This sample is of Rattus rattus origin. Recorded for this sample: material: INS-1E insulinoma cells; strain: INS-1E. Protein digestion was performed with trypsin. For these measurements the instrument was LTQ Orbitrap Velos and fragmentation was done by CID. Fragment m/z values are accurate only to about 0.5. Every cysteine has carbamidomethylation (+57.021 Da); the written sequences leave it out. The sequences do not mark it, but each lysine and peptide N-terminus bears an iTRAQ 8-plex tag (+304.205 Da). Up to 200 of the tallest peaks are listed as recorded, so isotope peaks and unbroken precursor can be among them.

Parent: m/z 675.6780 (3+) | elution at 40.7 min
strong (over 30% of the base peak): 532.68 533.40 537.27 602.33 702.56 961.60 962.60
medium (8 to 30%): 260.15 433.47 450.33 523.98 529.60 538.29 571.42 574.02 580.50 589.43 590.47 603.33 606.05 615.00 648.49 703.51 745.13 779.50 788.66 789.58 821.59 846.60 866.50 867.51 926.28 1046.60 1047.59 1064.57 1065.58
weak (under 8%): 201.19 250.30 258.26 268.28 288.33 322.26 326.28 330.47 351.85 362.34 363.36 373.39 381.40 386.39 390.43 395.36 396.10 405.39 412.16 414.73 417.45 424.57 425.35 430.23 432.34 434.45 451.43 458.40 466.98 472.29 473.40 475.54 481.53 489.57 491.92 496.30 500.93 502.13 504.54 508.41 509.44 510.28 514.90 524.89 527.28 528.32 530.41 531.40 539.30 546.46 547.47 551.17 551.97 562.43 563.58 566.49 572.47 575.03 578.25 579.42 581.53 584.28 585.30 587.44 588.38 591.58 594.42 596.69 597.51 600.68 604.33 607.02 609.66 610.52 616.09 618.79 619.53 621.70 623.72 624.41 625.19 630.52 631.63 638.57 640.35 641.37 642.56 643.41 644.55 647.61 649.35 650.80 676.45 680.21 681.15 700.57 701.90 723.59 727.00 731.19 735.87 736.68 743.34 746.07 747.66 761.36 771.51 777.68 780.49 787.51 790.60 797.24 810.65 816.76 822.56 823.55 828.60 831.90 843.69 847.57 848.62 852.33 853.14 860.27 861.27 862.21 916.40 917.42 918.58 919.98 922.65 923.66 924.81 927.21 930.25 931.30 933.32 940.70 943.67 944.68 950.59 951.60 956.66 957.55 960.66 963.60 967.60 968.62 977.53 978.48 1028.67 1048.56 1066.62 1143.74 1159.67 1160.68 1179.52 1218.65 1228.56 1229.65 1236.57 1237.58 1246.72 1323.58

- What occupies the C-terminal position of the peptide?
  Arginine [R].

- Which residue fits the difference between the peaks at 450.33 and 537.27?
  Between the peaks lies a gap of 86.94, matching serine (S), for which the residue mass is 87.03.

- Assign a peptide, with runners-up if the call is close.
  GAVGLSGDPTSLESQM[+15.9949]R
Probability: 99%
Next best: -

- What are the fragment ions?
  961.60 b8 | 532.68 y9++ | 537.27 y4 | 702.56 b5 | 962.60 b8 isotope | 745.13 b13++ | 615.00 b11-H2O++ | 589.43 b4 | 523.98 y9-H2O++ | 779.50 y6 | 1064.57 y9 | 866.50 y7 | 433.47 b2 | 789.58 b6 | 580.50 b10++ | 450.33 y3 | 538.29 y4 isotope | 1065.58 y9 isotope | 1046.60 y9-H2O | 703.51 b5 isotope | 788.66 b14++ | 846.60 b7 | 1047.59 y9-H2O isotope | 571.42 b4-H2O or b10-H2O++ | 926.28 b16++ | 867.51 y7 isotope | 322.26 y2 | 780.49 y6 isotope | 967.60 y8 | 1159.67 b10 | 790.60 b6 isotope | 434.45 b2 isotope | 451.43 y3 isotope | 362.34 b1 | 1236.57 y11 | 847.57 b7 isotope | 1160.68 b10 isotope | 1246.72 b11 | 968.62 y8 isotope | 405.39 a2 | 1179.52 y10 | 1237.58 y11 isotope

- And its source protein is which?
  RCG41127, isoform CRA_b (rCG_41127, A6KIM7, Rattus norvegicus), residues 2287 to 2303; the same sequence is also encoded elsewhere (other genes: 1).

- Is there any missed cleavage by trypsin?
  The peptide contains none.

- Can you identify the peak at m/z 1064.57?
  It is y9 at m/z 1064.57: the last 9 residues (PTSLESQMR), charge 1+.

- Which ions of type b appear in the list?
  b1, b2, b4, b5, b6, b7, b8, b10, b11, b13, b14 and b16.